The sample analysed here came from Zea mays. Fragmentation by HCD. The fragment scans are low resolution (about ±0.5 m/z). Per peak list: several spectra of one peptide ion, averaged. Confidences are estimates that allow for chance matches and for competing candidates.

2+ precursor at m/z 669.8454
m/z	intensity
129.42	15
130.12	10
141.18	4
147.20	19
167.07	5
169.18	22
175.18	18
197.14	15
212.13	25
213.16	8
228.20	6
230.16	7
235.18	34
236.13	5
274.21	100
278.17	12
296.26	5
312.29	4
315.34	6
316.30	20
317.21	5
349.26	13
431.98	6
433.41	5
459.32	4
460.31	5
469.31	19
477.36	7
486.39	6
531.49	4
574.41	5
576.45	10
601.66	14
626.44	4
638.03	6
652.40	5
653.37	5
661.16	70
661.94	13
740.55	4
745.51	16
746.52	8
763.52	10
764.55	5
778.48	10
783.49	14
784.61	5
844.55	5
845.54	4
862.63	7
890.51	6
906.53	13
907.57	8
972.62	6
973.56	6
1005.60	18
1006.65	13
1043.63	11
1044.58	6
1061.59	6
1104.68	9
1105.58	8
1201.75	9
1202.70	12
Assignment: HPVVQSDVQAMK
Reliability: secure, 99%
Modified residues: none; Theoretical neutral mass: 1337.6762 Da; Matched intensity: 49%; Bonds covered: 10 of 11; Order taken from the database: S6-D7
Ions assigned:
129.42	15	?
130.12	10	y1-NH3
141.18	4	?
147.20	19	y1
167.07	5	?
169.18	22	?
175.18	18	?
197.14	15	?
212.13	25	?
213.16	8	?
228.20	6	?
230.16	7	?
235.18	34	b2
236.13	5	?
274.21	100	?
278.17	12	y2
296.26	5	?
312.29	4	?
315.34	6	?
316.30	20	b3-H2O
317.21	5	?
349.26	13	y3
431.98	6	?
433.41	5	b4
459.32	4	y4-H2O
460.31	5	y4-NH3
469.31	19	?
477.36	7	y4
486.39	6	?
531.49	4	?
574.41	5	?
576.45	10	y5
601.66	14	y11 2+
626.44	4	?
638.03	6	?
652.40	5	?
653.37	5	?
661.16	70	precursor-H2O 2+
661.94	13	?
740.55	4	?
745.51	16	b7-H2O
746.52	8	?
763.52	10	b7
764.55	5	b7 isotope
778.48	10	y7
783.49	14	?
784.61	5	?
844.55	5	b8-H2O
845.54	4	?
862.63	7	b8
890.51	6	?
906.53	13	y8
907.57	8	y8 isotope
972.62	6	b9-H2O
973.56	6	b9-NH3
1005.60	18	y9
1006.65	13	y9 isotope
1043.63	11	b10-H2O
1044.58	6	?
1061.59	6	b10
1104.68	9	y10
1105.58	8	?
1201.75	9	y11
1202.70	12	?